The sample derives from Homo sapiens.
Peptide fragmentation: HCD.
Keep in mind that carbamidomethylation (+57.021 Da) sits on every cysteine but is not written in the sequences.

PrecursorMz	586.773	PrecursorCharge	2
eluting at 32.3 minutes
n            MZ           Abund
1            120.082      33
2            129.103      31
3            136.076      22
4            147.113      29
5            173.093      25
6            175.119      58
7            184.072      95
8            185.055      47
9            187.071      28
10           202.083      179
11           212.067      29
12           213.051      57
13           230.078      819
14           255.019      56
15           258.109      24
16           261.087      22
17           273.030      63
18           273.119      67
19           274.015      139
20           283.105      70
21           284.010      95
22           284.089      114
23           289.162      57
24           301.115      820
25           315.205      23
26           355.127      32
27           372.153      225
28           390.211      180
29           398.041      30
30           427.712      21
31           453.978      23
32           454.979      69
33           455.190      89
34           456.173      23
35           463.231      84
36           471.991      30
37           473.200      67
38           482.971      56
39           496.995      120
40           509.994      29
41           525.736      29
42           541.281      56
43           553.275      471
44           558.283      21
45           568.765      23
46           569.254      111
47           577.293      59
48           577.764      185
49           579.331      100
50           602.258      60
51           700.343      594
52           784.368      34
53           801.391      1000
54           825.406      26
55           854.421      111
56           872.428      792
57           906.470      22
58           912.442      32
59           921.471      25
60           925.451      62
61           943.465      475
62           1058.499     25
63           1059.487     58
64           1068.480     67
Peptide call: NDAATFYTNR
ID confidence: high, 99%
Close rivals: n/a
Mods: none | Formula: C50H73N15O18 | Monoisotopic mass: 1171.5258 Da | Cleavages seen: 9 of 9 | From protein: Adenylyl cyclase-associated protein 2 (CAP2, P40123)
Identified fragments: Imm-F 120.082, Imm-Y 136.076, AT internal 173.093, y1 175.119, DA internal 187.071, a2 202.083, b2-H2O 212.067, b2-NH3 213.051, b2 230.078, DAA internal 258.109, a3 273.119, b3-H2O 283.105, b3-NH3 284.089, y2 289.162, b3 301.115, b4-NH3 355.127, b4 372.153, y3 390.211, y7-H2O++ 427.712, b5-H2O 455.190, b5-NH3 456.173, y8-H2O++ 463.231, b5 473.200, y4 553.275, p-H2O++ 577.764, b6-H2O 602.258, y5 700.343, y6-NH3 784.368, y6 801.391, y7-H2O 854.421, y7 872.428, y8-H2O 925.451, y8 943.465, y9 1058.499